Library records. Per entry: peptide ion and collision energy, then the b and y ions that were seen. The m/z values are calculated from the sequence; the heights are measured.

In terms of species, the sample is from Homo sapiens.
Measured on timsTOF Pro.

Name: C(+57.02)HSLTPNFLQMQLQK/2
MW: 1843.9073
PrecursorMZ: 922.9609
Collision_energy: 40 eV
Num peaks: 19
275.171 15 y2
298.097 100 b2
385.129 37 b3
388.255 10 y3
498.213 24 b4
516.314 5 y4
599.261 51 b5
647.354 26 y5
775.413 28 y6
810.356 19 b7
888.497 10 y7
957.425 5 b8
1035.566 29 y8
1070.509 10 b9
1149.609 9 y9
1198.567 12 b10
1246.661 18 y10
1347.709 6 y11
1460.793 12 y12

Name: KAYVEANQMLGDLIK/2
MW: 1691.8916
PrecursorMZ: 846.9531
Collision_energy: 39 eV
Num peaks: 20
260.197 62 y2
363.203 56 b3
373.281 56 y3
462.271 100 b4
488.308 29 y4
545.329 29 y5
591.314 42 b5
658.413 90 y6
662.351 28 b6
776.394 28 b7
789.454 12 y7
904.452 11 b8
917.512 16 y8
1031.555 71 y9
1035.493 51 b9
1102.593 37 y10
1231.635 58 y11
1320.625 22 b12
1330.703 41 y12
1493.767 24 y13

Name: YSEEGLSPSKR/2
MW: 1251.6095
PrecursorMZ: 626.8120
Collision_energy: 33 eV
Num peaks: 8
380.145 95 b3
487.299 13 y4
566.209 95 b5
574.331 81 y5
687.415 43 y6
744.436 100 y7
873.479 57 y8
1089.553 49 y10

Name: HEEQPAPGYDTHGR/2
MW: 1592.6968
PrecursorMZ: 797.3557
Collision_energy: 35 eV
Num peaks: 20
232.140 13 y2
267.109 85 b2
369.199 30 y3
396.151 48 b3
470.247 51 y4
524.210 100 b4
585.274 6 y5
621.263 6 b5
692.300 46 b6
789.353 14 b7
805.359 14 y7
846.374 7 b8
902.411 30 y8
973.449 7 y9
1009.437 16 b9
1070.501 15 y10
1124.464 38 b10
1198.560 35 y11
1327.603 15 y12
1419.592 7 b13